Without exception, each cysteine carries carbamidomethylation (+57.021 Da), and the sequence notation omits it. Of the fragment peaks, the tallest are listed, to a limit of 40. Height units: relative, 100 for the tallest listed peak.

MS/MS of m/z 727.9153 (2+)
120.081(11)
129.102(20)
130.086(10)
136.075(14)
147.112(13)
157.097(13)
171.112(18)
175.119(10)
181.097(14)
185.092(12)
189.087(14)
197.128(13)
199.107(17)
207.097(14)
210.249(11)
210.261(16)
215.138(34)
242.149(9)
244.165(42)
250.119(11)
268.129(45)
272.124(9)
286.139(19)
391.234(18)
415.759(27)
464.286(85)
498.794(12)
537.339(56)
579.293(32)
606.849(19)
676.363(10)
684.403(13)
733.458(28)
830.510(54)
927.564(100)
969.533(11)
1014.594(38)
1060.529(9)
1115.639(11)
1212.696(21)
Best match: EIPTSPPPVPPVPK
Confidence in the match: 0.99
Mods: none
Molecular formula: C69H111N15O19
Precursor error: -1.4 ppm
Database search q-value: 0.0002
Source protein: Dihydrolipoyllysine-residue succinyltransferase component of 2-oxoglutarate dehydrogenase complex, mitochondrial (LOC116303830, A0A6P8ISU4)
Location: 202-215
Neutral mass: 1453.816 Da
Matched peaks:
120.081(11) none
129.102(20) y(1)-H2O
130.086(10) y(1)-NH3
136.075(14) none
147.112(13) y(1)
157.097(13) internal-SP-CO
171.112(18) internal-PT-CO
175.119(10) none
181.097(14) internal-PT-H2O
185.092(12) internal-SP
189.087(14) internal-TS
197.128(13) internal-PV
199.107(17) internal-PT
207.097(14) none
210.249(11) none
210.261(16) none
215.138(34) a(2)
242.149(9) none
244.165(42) y(2)
250.119(11) none
268.129(45) internal-PTS-H2O
272.124(9) none
286.139(19) internal-PTS
391.234(18) internal-PPPV
415.759(27) y(8)^2
464.286(85) y(9)^2
498.794(12) y(10)-H2O^2
537.339(56) y(5)
579.293(32) none
606.849(19) y(12)^2
676.363(10) none
684.403(13) none
733.458(28) y(7)
830.510(54) y(8)
927.564(100) y(9)
969.533(11) none
1014.594(38) y(10)
1060.529(9) none
1115.639(11) y(11)
1212.696(21) y(12)

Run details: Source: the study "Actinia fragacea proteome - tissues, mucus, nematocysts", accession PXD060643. Organism(s): Actinia fragacea. Sample conditions: material: nematocysts; extract: SDT buffer protein extract, trypsin digest. Digestion enzyme: trypsin. The peptides were measured on Q Exactive HF.